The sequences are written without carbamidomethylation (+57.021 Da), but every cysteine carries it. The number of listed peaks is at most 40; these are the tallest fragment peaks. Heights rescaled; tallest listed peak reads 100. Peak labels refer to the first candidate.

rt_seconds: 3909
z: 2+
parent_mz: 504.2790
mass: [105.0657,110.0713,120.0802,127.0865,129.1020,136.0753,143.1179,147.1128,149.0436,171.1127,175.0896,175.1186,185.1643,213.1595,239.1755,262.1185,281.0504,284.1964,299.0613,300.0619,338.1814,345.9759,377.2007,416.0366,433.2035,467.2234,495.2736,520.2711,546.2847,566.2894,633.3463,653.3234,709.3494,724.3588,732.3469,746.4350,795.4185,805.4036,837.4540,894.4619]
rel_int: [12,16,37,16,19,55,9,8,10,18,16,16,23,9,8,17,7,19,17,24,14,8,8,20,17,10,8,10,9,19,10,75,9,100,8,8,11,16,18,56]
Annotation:
y1 +R 175.1186
y2 +Y 338.1814
y3 +E 467.2234
y4 +V 566.2894
y5 +S 653.3234
y6 +A 724.3588
y8 +GL 894.4619
b2 +LG 171.1127
b3 +L 284.1964
a2 143.1179
precursor-18^2 495.2736
imm. Y 136.0753
Candidate sequences:
  LGLASVEYR, almost certain, 99%
Modifications: none
Chemical formula: C45H74N12O14
Calculated monoisotopic mass: 1006.5447 Da
Precursor mass error: -1.3 ppm
Share of listed intensity explained: 50%
Cleavages seen: 8 of 8

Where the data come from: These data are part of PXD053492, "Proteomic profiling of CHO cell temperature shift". Material from Cricetulus griseus was analysed. Conditions of this sample: strain: CHO-K1 (monoclonal antibody producing); material: cells; medium: SFM-II; treatment: temperature shift to 31 °C. Enzyme: trypsin. Mass spectrometer: Orbitrap Eclipse. Fragmentation method: HCD.